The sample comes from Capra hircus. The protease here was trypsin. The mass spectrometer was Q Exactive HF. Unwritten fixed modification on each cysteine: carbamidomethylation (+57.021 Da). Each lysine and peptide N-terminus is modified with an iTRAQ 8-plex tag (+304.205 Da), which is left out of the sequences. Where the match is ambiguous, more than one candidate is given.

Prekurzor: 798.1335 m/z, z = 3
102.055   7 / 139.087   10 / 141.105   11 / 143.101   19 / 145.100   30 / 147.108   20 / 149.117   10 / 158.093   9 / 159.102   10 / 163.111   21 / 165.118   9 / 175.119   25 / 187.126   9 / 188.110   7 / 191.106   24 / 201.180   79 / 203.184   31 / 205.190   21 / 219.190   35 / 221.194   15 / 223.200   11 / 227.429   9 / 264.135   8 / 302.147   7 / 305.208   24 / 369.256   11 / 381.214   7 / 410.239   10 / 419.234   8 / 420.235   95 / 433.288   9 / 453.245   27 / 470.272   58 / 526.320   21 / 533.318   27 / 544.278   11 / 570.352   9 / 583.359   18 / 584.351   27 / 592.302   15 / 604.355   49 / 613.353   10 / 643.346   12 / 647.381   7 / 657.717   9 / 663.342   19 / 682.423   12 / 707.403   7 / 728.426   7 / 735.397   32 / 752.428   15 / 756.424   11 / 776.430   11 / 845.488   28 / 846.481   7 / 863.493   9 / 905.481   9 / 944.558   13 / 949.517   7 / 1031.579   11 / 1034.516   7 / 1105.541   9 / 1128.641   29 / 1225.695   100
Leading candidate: DIAMKPPSVYVLPPTR
Estimated probability: 99%
PTMs: only the fixed ones
Molecular formula: C96[13C]14H182N26[15N]2O28S
Mass error: -1.0 ppm
Matched intensity: 49%
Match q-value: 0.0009
Measured neutral mass: 2391.379 Da
Residues whose order the peaks leave open: P13-T15
Labelled peaks:
158.09,y1-NH3
175.12,y1
381.21,int(PPSV)
420.24,b1
453.25,y4-NH3
470.27,y4
533.32,b2
544.28,int(PPSVY)
583.36,y5
584.35,b5^2+
604.36,b3
613.35,y11^2+
643.35,int(PPSVYV)
682.42,y6
707.40,a4
735.40,b4
845.49,y7
944.56,y8
1031.58,y9
1128.64,y10
1225.70,y11
Another precursor seems to contribute: KQADLEKDELAEELASSVSGR (4+), giving y6 592.30, y7 663.34, y8 776.43, y10 1034.52, y11 1105.54